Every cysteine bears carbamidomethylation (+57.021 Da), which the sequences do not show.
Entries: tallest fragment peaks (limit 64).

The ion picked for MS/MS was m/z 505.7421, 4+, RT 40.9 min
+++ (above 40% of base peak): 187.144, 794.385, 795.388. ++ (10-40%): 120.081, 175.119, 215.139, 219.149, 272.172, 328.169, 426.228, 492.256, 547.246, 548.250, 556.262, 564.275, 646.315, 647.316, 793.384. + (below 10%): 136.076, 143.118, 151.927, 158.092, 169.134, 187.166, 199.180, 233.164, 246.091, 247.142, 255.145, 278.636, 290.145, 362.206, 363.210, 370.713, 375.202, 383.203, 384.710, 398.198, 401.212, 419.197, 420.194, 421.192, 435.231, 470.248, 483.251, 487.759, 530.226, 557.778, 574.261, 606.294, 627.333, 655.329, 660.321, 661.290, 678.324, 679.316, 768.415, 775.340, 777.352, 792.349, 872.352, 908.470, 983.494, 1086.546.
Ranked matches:
- RFDHVITNMNNNYEPR (confident, 99%)
Mods: none
Calculated monoisotopic mass: 2018.9381 Da
Intensity explained: 36%
Bond coverage: 13 of 15
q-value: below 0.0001
Organism: Homo sapiens
Precursor neutral mass: 2018.939 Da
Termini: one end was not made by the enzyme
Matched peaks: 120.08 is imm F, 136.08 is imm Y, 158.09 is y1-17, 175.12 is y1, 255.15 is y2-17, 272.17 is y2, 278.64 is b4(2+), 328.17 is b5(2+), 383.20 is y3-18, 384.71 is b6(2+), 401.21 is y3, 419.20 is b3, 426.23 is b7-18(2+), 435.23 is b7(2+), 483.25 is b8-18(2+), 492.26 is b8(2+), 547.25 is y4-17, 556.26 is b4, 557.78 is b9(2+), 564.28 is y4, 606.29 is b10-17(2+), 627.33 is a5, 655.33 is b5, 660.32 is y5-18, 661.29 is y5-17, 678.32 is y5, 768.42 is b6, 775.34 is y6-17, 792.35 is y6, 983.49 is b8

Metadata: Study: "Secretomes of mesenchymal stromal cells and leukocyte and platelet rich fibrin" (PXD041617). Derived from Homo sapiens. Experimental condition: material: L-PRF conditioned medium; extract: conditioned medium, 3 kDa ultrafiltration. Protease for the digest: trypsin. Fragmentation: HCD; instrument: LTQ Orbitrap Elite.